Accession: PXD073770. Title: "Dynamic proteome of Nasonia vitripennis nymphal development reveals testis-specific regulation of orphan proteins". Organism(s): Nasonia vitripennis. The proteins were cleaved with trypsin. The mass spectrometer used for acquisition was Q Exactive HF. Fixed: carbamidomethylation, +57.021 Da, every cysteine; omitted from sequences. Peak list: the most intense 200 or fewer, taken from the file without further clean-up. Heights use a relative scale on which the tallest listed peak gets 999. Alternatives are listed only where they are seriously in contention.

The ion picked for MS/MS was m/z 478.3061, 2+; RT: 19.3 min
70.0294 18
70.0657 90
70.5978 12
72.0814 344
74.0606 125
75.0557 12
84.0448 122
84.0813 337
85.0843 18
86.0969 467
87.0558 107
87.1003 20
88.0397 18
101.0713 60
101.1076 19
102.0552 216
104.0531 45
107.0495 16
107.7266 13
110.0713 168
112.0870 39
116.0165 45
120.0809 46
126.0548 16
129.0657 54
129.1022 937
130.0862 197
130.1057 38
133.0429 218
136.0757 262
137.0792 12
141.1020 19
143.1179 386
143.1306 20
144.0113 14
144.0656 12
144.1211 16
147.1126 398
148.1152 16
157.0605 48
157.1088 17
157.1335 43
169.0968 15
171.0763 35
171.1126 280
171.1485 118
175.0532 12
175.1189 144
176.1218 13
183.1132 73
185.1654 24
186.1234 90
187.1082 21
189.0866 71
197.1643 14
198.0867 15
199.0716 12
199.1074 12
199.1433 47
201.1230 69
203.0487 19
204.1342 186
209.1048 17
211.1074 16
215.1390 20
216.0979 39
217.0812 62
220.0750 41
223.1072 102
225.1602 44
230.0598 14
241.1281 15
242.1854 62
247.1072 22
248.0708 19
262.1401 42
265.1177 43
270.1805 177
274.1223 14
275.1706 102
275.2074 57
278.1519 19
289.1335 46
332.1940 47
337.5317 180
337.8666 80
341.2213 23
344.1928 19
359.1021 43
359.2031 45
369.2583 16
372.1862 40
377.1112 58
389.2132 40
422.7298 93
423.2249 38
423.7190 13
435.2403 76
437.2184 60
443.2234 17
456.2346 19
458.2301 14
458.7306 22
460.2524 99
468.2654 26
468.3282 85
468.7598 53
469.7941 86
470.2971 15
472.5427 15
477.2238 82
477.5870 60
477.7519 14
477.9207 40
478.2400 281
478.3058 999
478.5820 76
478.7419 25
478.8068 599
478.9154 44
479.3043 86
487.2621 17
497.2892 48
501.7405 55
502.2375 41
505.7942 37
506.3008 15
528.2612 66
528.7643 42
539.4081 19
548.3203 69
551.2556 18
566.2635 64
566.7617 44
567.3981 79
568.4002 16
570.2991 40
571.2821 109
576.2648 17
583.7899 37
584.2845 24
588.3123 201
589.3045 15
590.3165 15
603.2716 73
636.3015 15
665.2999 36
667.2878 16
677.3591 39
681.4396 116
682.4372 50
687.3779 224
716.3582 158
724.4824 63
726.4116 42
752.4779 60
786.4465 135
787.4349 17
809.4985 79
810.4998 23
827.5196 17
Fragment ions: 147.1126 = y1 +K | 204.1342 = y2 +G | 275.1706 = y3 +A | 389.2132 = y4 +N | 369.2583 = b3 +RVL | 468.3282 = b4 +V | 567.3981 = b5 +V | 681.4396 = b6 +N | 341.2213 = b6^2+ | 752.4779 = b7 +A | 809.4985 = b8 +G | 129.1022 = y1-H2O | 130.0862 = y1-NH3 | 186.1234 = y2-H2O | 187.1082 = y2-NH3 | 372.1862 = y4-NH3 | 724.4824 = a7 | 469.7941 = parent-NH3^2+ | 478.3058 = parent^2+ | 72.0814 = imm V | 84.0813 = imm K-NH3 | 86.0969 = imm L/I | 87.0558 = imm N | 101.1076 = imm K | 112.0870 = imm R-NH3 | 85.0843 = imm K-NH3 isotope | 87.1003 = imm L/I isotope | 130.1057 = y1-H2O isotope | 148.1152 = y1 isotope | 470.2971 = parent-NH3^2+ isotope | 478.8068 = parent^2+ isotope | 479.3043 = parent^2+ 2nd isotope | 568.4002 = b5 isotope | 682.4372 = b6 isotope | 810.4998 = b8 isotope
Match: RVLVVNAGK (very strong, 99%)
Modifications: none | Formula: C42H78N14O11 | Mass error: +0.2 ppm | Share of listed intensity explained: 44% | Protein: CRAL-TRIO domain-containing protein (A0A7M7QIM4) | Location: 118-126 | Organism: Nasonia vitripennis
Probably co-isolated: GIVVQQGGAK, charge 2, m/z 478.78; its peaks: 171.1126 = b2 | 270.1805 = b3 | 332.1940 = y4 | 460.2524 = y5 | 588.3123 = y6 | 687.3779 = y7 | 786.4465 = y8